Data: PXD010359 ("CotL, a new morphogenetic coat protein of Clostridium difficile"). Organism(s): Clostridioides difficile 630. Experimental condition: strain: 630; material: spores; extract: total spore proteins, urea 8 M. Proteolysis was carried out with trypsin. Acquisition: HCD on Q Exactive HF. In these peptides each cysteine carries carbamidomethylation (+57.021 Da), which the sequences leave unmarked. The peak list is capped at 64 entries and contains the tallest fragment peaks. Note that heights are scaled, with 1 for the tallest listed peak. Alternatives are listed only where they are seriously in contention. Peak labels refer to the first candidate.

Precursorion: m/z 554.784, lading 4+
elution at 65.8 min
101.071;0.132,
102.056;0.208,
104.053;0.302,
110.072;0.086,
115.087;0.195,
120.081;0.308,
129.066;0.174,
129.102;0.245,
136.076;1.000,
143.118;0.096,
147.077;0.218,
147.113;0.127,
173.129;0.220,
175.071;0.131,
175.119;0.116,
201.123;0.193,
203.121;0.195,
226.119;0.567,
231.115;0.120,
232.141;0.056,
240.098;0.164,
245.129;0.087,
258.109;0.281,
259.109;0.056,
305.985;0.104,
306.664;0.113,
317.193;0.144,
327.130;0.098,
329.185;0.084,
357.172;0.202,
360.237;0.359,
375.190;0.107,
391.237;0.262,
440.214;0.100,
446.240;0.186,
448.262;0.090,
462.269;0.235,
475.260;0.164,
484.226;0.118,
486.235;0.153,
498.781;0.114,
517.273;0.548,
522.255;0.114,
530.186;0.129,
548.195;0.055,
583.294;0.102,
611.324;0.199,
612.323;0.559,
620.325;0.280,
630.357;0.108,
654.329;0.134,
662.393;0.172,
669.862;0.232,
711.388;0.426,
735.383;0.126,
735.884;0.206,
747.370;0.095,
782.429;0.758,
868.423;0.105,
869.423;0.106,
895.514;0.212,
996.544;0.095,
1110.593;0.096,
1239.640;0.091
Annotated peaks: y1 +K 147.113; y3 +GR 360.237; y4 +D 475.260; y5 +H 612.323; y5^2 306.664; y6 +V 711.388; y7 +A 782.429; y8 +I 895.514; y8^2 448.262; y9 +T 996.544; y9^2 498.781; y10 +N 1110.593; y11 +E 1239.640; y11^2 620.325; y12^2 +V 669.862; y13^2 +M 735.383; b2 +SS 175.071; b4 +TV 375.190; b5 +F 522.255; b7 +PQ 747.370; y1-H2O 129.102; y11-H2O^2 611.324; b3-H2O 258.109; b4-H2O 357.172; a2 147.077; int(TV-CO) 173.129; int(TV) 201.123; int(MV-CO) 203.121; int(PQ) 226.119; int(MV) 231.115; int(FP) 245.129; int(NTI) 329.185; immonium Q 101.071; immonium E 102.056; immonium M 104.053; immonium H 110.072; immonium F 120.081; y13^2 isotope 735.884
Assignment: SSTVFPQMVENTIAVHDGRK [confident, 99%]
PTMs: none; Monoisotopic mass: 2215.1056 Da; Source protein: Small ribosomal subunit protein uS19 (rpsS, Q18CG2); Protein positions: 37-56; Measured neutral mass: 2215.107 Da; Order taken from the database: T3-V4, P6-Q7, G18-R19